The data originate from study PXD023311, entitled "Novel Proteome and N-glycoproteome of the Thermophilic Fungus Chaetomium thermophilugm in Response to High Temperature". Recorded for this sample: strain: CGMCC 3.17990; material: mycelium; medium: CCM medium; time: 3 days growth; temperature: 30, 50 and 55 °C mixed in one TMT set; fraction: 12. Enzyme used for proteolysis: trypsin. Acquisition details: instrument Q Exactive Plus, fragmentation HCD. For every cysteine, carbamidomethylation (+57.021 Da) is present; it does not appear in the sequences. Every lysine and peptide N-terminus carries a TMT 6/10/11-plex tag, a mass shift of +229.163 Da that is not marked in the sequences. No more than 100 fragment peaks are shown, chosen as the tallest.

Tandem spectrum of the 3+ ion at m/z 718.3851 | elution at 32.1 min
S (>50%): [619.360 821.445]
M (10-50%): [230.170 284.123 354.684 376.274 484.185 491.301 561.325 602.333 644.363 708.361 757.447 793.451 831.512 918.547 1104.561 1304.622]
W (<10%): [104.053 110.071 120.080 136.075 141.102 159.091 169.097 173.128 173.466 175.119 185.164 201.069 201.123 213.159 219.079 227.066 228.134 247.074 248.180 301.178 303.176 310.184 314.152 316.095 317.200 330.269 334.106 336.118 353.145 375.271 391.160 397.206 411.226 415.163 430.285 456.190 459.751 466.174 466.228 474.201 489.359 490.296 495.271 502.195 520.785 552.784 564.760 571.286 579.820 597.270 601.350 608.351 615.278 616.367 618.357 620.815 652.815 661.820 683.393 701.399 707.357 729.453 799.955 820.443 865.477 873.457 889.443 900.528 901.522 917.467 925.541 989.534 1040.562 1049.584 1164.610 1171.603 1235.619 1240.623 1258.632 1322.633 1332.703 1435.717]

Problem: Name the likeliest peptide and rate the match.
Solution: SLMM(ox)LPADMSLVQDK (0.99)

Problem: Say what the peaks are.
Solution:
376.274 → y1
491.301 → y2
619.360 → y3
310.184 → y3^2
831.512 → y5
918.547 → y6
1049.584 → y7
1164.610 → y8
1332.703 → y10
317.200 → b1
430.285 → b2
561.325 → b3
708.361 → b4
821.445 → b5
989.534 → b7
1104.561 → b8
1322.633 → b10
1435.717 → b11
601.350 → y3-18
602.333 → y3-17
301.178 → y3-18^2
701.399 → y4-17
900.528 → y6-18
901.522 → y6-17
644.363 → b4-64
757.447 → b5-64
925.541 → b7-64
1040.562 → b8-64
1171.603 → b9-64
1258.632 → b10-64
1304.622 → b10-18
793.451 → a5
141.102 → internal PA-28
169.097 → internal PA
173.128 → internal SL-28
185.164 → internal LV-28
201.069 → internal MS-18
201.123 → internal SL
213.159 → internal LV
219.079 → internal MS
228.134 → internal VQ
247.074 → internal DM
284.123 → internal PAD
316.095 → internal DMS-18
334.106 → internal DMS
397.206 → internal LPAD
415.163 → internal PADM
502.195 → internal PADMS
615.278 → internal PADMSL
104.053 → imm M
230.170 → cleaved tag